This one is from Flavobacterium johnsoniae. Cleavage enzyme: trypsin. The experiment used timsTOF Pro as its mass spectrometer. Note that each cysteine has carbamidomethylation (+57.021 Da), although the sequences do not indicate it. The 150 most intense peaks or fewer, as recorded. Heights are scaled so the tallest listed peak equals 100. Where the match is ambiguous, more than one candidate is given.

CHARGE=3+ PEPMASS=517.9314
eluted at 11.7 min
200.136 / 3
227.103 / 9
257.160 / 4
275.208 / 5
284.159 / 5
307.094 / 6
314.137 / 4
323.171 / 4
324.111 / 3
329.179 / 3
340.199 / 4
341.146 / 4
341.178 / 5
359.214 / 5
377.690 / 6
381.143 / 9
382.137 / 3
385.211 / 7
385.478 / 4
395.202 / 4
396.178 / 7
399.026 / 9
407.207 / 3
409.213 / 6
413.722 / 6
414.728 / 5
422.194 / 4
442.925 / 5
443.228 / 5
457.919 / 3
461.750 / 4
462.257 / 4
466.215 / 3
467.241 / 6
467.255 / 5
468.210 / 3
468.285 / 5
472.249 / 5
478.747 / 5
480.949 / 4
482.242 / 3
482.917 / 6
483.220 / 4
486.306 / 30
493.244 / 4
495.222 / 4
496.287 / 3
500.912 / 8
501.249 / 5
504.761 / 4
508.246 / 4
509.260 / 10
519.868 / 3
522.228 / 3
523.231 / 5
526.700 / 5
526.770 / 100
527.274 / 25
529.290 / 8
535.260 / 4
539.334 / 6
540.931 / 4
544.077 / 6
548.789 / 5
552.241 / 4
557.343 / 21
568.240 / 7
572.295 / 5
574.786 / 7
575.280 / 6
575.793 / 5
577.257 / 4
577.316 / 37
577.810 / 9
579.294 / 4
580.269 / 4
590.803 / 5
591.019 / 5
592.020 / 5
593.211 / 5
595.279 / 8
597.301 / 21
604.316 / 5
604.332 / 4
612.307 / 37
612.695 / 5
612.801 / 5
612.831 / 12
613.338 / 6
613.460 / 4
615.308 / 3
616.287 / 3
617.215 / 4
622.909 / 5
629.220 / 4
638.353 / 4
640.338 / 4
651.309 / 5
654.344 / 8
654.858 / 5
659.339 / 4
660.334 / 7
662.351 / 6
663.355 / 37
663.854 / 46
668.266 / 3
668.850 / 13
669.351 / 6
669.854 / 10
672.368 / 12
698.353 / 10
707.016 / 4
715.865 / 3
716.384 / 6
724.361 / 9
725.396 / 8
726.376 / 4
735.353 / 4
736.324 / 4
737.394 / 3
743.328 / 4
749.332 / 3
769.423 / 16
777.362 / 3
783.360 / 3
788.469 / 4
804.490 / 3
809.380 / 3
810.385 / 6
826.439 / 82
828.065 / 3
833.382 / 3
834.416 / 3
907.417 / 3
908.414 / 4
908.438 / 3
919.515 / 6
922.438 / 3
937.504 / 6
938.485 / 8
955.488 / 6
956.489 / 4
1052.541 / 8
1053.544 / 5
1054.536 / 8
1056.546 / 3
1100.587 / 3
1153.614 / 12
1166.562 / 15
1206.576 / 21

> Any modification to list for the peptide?
No, nothing to report.

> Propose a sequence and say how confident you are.
#1 SQIGNPEGPDAPNKK - very strong

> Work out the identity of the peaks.
227.103 int(PE), 275.208 y(2), 329.179 b(3), 340.199 int(PNK), 341.146 int(NPE), 385.211 y(7)(2+), 413.722 y(8)(2+), 482.242 b(5)-H2O, 483.220 b(5)-NH3, 486.306 y(4), 495.222 int(PDAPN), 526.770 y(10)(2+), 527.274 y(10)(2+)+i, 557.343 y(5), 574.786 y(11)-H2O(2+), 575.280 y(11)-NH3(2+), 579.294 b(6)-H2O, 580.269 b(6)-NH3, 597.301 b(6), 612.307 y(12)(2+), 660.334 y(13)-NH3(2+), 668.850 y(13)(2+), 669.351 y(13)(2+)+i, 672.368 y(6), 724.361 y(14)-NH3(2+), 769.423 y(7), 783.360 b(8), 826.439 y(8), 955.488 y(9), 956.489 y(9)+i, 1052.541 y(10), 1053.544 y(10)+i, 1206.576 y(12)-NH3